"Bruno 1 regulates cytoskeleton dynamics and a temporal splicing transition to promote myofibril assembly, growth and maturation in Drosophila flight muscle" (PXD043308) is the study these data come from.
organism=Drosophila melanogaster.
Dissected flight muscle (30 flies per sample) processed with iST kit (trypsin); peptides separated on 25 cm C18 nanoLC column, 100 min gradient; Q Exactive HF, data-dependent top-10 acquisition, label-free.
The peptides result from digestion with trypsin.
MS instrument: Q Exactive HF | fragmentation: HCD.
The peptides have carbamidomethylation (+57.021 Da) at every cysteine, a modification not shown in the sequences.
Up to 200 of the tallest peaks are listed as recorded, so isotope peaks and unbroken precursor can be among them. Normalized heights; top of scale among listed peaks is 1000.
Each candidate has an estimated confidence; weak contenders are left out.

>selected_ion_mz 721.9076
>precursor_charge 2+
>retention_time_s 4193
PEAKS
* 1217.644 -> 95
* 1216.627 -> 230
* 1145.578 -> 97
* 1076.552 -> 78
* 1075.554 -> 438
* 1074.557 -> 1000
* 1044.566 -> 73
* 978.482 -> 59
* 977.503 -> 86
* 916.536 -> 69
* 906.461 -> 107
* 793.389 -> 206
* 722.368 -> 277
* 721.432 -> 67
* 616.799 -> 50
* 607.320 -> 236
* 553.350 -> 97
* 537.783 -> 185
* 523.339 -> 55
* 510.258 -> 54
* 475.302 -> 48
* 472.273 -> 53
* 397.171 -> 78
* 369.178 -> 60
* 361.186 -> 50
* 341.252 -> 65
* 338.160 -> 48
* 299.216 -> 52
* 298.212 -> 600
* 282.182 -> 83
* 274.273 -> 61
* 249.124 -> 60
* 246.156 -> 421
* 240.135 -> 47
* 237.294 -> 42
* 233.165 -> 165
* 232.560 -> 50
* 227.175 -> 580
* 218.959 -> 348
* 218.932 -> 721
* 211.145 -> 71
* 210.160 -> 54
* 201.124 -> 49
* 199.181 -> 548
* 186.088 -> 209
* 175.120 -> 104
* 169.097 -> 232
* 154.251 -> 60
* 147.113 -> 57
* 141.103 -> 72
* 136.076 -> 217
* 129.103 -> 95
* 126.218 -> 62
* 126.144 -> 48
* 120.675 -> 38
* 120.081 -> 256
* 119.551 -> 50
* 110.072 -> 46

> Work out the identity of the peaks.
y1+ +R	175.120
y2+ +A	246.156
y3+ +D	361.186
y5+ +FV	607.320
y7+ +AD	793.389
y8+ +L	906.461
y9+ +A	977.503
y10+ +P	1074.557
y10++	537.783
y12+ +AA	1216.627
b2+ +IL	227.175
b3+ +A	298.212
a2+	199.181
int. AP-CO	141.103
int. AP	169.097
int. AAP	240.135
int. PAL	282.182
F immonium	120.081
b3+ iso1	299.216
y10+ iso1	1075.554
y10+ iso2	1076.552

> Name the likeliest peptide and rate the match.
ILAAPALADFVDAR (high)